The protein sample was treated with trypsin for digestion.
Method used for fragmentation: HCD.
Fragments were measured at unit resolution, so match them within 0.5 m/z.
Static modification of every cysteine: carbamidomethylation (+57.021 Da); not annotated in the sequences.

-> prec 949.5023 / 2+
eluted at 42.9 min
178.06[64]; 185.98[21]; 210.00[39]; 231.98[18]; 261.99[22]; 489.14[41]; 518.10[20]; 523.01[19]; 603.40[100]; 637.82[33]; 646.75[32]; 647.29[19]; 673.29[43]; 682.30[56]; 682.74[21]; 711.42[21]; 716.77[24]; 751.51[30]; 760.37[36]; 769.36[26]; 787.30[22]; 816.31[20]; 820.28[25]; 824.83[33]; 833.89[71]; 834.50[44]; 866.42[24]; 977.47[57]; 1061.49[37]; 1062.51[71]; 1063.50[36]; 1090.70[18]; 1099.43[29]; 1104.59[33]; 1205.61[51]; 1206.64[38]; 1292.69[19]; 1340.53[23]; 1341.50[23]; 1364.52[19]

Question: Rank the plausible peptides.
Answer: {"LKIRISHELDSASSEVN": 0.99}

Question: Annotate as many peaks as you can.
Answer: y(2) = 231.98, y(5)-NH3 = 518.10, b(10)²⁺ = 603.40, y(12)²⁺ = 637.82, b(12)²⁺ = 682.30, b(6) = 711.42, b(14)²⁺ = 769.36, b(15)²⁺ = 833.89, b(8) = 977.47, b(9) = 1090.70, b(10) = 1205.61, b(10) isotope = 1206.64, b(11) = 1292.69

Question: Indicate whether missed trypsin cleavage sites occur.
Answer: The count is 2, after K2 and R4.